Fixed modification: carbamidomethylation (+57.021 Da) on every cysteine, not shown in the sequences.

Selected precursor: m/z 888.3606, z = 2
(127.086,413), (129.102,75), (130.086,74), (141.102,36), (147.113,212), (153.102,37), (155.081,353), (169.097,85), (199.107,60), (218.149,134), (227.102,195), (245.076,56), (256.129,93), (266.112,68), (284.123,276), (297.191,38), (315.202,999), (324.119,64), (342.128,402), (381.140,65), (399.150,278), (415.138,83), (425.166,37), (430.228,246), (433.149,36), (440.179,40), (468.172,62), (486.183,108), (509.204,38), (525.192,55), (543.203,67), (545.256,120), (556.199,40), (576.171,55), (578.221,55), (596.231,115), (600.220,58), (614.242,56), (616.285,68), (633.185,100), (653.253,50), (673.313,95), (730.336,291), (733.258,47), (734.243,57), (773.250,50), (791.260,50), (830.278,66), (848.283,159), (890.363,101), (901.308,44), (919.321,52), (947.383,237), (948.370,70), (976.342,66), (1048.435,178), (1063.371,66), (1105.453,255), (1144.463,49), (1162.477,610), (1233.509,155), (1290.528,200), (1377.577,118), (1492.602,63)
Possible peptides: {"GPEDSGAGGTGCGGADDPAK": 0.99}
Calculated monoisotopic mass: 1774.7064 Da
Error: +0.1 ppm
Bonds covered: 18 of 19
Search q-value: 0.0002
Annotation:
127.086	a2
129.102	y1-H2O
130.086	y1-NH3
141.102	internal PA-CO
147.113	y1
155.081	b2
169.097	internal PA
199.107	internal PE-CO
218.149	y2
227.102	internal PE
245.076	internal ED
256.129	a3
266.112	b3-H2O
284.123	b3
297.191	y3-H2O
315.202	y3
324.119	internal PED-H2O
342.128	internal PED
381.140	b4-H2O
399.150	b4
430.228	y4
468.172	b5-H2O
486.183	b5
525.192	b6-H2O
543.203	b6
545.256	y5
596.231	b7-H2O
614.242	b7
616.285	y6
653.253	b8-H2O
673.313	y7
730.336	y8
890.363	y9
947.383	y10
1048.435	y11
1105.453	y12
1144.463	y13-H2O
1162.477	y13
1233.509	y14
1290.528	y15
1377.577	y16
1492.602	y17

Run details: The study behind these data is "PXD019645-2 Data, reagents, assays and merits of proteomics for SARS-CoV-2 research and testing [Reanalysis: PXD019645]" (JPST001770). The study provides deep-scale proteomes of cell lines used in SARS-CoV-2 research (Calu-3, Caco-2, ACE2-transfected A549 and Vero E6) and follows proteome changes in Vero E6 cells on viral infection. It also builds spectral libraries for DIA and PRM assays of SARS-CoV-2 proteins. Digested with trypsin. The instrument was Orbitrap Fusion Lumos.